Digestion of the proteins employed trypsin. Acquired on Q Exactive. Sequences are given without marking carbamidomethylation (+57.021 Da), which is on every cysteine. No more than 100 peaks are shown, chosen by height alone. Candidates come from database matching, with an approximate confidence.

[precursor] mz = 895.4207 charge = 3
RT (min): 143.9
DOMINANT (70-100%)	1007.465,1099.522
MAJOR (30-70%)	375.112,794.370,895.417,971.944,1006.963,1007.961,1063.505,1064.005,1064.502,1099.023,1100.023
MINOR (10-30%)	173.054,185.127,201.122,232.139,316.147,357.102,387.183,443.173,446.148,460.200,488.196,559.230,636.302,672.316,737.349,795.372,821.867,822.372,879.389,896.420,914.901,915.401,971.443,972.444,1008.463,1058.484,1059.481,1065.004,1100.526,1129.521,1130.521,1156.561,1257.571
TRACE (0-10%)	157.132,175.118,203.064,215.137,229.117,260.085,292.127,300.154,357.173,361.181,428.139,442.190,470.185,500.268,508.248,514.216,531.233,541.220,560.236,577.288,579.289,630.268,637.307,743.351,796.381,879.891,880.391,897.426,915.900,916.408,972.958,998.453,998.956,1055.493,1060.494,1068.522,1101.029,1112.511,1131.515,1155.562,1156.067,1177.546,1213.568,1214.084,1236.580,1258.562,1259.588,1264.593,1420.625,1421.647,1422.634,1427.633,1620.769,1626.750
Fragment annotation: IA-CO internal 157.132, b2+ 173.054, y1+ 175.118, IA internal 185.127, TV internal 201.122, DS internal 203.064, DI internal 229.117, y2+ 232.139, b3+ 260.085, YQ internal 292.127, DIA internal 300.154, SDI internal 316.147, b4-H2O+ 357.102, y3+ 361.181, b4+ 375.112, SDIA internal 387.183, a5+ 460.200, b5-H2O+ 470.185, b5+ 488.196, y4+ 508.248, a6+ 531.233, b6-H2O+ 541.220, b6+ 559.230, b6+ 13C 560.236, y5+ 579.289, y6+ 636.302, y6+ 13C 637.307, b7+ 672.316, y7+ 737.349, b8+ 743.351, y8+ 794.370, y8+ 13C 795.372, y8+ 13C2 796.381, y16++ 879.389, y16++ 13C 879.891, y16++ 13C2 880.391, p+++ 895.417, y17++ 914.901, y17++ 13C 915.401, y17++ 13C2 915.900, y17++ 13C3 916.408, y18++ 971.443, y18++ 13C 971.944, y18++ 13C2 972.444, y19-NH3++ 998.453, y19-NH3++ 13C 998.956, y19++ 1006.963, y19++ 13C 1007.465, y19++ 13C2 1007.961, y19++ 13C3 1008.463, y10+ 1058.484, y10+ 13C 1059.481, y20++ 1063.505, y20++ 13C 1064.005, y20++ 13C2 1064.502, y20++ 13C3 1065.004, y21++ 1099.023, y21++ 13C 1099.522, y21++ 13C2 1100.023, y21++ 13C3 1100.526, y11+ 1129.521, y11+ 13C 1130.521, y11+ 13C2 1131.515, y22++ 1155.562, y22++ 13C 1156.067, y22++ 13C2 1156.561, y12+ 1257.571, b13+ 1264.593, y13+ 1420.625, y15+ 1620.769, b16+ 1626.750
Proposed peptides: {"GDSDIAIALADTVYQAYTGTGAFEGR + a sodium ion in place of a proton (+21.982 Da) (site open)": "90%"}
Precursor neutral mass: 2683.240 Da